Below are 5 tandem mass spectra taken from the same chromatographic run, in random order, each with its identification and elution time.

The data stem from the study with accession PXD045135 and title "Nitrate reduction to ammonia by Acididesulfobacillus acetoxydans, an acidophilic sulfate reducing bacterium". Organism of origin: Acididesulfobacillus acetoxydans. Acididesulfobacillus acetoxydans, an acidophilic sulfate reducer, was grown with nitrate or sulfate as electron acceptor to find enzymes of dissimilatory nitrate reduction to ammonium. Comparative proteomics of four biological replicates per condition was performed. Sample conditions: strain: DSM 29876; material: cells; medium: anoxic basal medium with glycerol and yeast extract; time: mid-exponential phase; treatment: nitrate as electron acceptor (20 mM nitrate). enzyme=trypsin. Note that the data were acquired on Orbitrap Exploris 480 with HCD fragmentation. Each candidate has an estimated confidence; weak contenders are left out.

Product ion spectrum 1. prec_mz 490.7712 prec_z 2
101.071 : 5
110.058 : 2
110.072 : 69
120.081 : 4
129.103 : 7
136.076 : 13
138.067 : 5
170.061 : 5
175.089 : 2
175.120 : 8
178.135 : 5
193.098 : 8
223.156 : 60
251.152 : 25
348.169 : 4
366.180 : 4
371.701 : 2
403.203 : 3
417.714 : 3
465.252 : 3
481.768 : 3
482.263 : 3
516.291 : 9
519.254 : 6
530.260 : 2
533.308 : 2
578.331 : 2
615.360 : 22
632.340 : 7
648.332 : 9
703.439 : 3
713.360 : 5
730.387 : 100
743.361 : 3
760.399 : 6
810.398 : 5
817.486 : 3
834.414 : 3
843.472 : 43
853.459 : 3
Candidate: HIDVLNNR (confidence 99%)
Explained peaks:
730.387 y6+
110.072 H immonium
223.156 a2+
843.472 y7+
251.152 b2+
615.360 y5+
516.291 y4+
175.120 y1+
713.360 y6-NH3+
366.180 b3+
348.169 b3-H2O+
465.252 b4+
403.203 y3+
481.768 parent-H2O++
578.331 b5+
Eluted at 10.0 min

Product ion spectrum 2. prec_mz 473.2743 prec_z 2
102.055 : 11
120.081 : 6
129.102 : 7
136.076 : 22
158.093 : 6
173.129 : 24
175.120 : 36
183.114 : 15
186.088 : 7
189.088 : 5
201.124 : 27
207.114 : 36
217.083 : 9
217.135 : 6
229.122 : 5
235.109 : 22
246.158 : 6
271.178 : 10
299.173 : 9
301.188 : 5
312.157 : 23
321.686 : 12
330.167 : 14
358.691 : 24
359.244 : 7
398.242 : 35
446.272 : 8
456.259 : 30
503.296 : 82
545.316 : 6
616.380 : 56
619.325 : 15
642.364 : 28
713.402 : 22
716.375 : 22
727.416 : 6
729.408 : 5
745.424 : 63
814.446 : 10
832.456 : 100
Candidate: ISELGSLAR (confidence 99%)
Explained peaks:
832.456 y8+
503.296 y5+
745.424 y7+
616.380 y6+
175.120 y1+
201.124 b2+
173.129 a2+
312.157 b3-H2O+
183.114 b2-H2O+
330.167 b3+
102.055 E immonium
814.446 y8-H2O+
217.083 SE internal
446.272 y4+
359.244 y3+
246.158 y2+
727.416 y7-H2O+
158.093 y1-NH3+
189.088 SE-CO internal
Apparently also in the isolation window: AYAPFPGPK/2 at m/z 474.26, with b2+ 235.109, y3+ 301.188, y4+ 398.242, y6+ 642.364, y7+ 713.402
Eluted at 17.7 min

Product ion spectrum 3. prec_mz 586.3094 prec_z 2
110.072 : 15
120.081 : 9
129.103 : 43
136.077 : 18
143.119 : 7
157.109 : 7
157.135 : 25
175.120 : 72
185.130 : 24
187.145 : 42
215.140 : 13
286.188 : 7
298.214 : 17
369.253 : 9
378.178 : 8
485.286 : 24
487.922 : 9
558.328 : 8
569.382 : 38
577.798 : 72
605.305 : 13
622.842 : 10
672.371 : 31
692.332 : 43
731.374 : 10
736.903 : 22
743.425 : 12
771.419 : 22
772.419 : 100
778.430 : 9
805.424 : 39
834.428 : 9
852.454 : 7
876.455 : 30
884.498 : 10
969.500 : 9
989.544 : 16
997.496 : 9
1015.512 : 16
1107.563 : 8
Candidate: RYNLMVGYR (confidence 99%)
Explained peaks:
175.120 y1+
577.798 parent-NH3++
136.077 Y immonium
1015.512 y8+
997.496 b8+
969.500 a8+
834.428 b7+
378.178 y3-NH3+
852.454 y7+
157.109 y1-H2O+
Eluted at 19.9 min

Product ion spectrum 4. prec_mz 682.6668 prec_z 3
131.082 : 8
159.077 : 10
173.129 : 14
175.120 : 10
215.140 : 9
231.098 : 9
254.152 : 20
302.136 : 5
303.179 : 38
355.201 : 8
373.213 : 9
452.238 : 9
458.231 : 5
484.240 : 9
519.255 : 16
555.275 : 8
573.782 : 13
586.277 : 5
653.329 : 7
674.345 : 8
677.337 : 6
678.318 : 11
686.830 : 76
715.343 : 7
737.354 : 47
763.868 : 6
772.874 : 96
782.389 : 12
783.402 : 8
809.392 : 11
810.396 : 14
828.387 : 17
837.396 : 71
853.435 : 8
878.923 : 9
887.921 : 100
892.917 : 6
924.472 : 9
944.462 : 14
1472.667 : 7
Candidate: ASLTEATPEAGDRLDTDGAR (confidence 99%)
Explained peaks:
887.921 y17++
772.874 y15++
686.830 y13++
837.396 y16++
737.354 y14++
303.179 y3+
254.152 b3-H2O+
828.387 y16-H2O++
519.255 y5+
944.462 y18++
573.782 y11++
678.318 y13-NH3++
175.120 y1+
159.077 b2+
231.098 TE internal
452.238 y8++
373.213 b4+
215.140 LT internal
484.240 b5-H2O+
674.345 b7+
131.082 a2+
355.201 b4-H2O+
763.868 y15-H2O++
302.136 TEA internal
Eluted at 15.5 min

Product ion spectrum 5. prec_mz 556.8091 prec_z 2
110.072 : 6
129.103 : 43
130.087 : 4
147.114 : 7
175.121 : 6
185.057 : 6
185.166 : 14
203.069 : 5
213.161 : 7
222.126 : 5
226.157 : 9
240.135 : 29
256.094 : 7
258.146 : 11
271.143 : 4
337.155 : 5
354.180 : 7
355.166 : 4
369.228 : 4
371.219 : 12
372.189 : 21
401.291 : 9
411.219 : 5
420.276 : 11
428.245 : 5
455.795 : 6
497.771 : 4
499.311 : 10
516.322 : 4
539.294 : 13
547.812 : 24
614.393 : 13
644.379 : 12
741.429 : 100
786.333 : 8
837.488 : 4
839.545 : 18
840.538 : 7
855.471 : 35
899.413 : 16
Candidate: EKNPGADIIR (confidence 99%)
Explained peaks:
741.429 y7+
855.471 y8+
240.135 b2-H2O+
547.812 parent-H2O++
372.189 b3+
644.379 y6+
371.219 y7++
258.146 b2+
401.291 y3+
354.180 b3-H2O+
175.121 y1+
428.245 y8++
516.322 y4+
355.166 b3-NH3+
Eluted at 10.2 min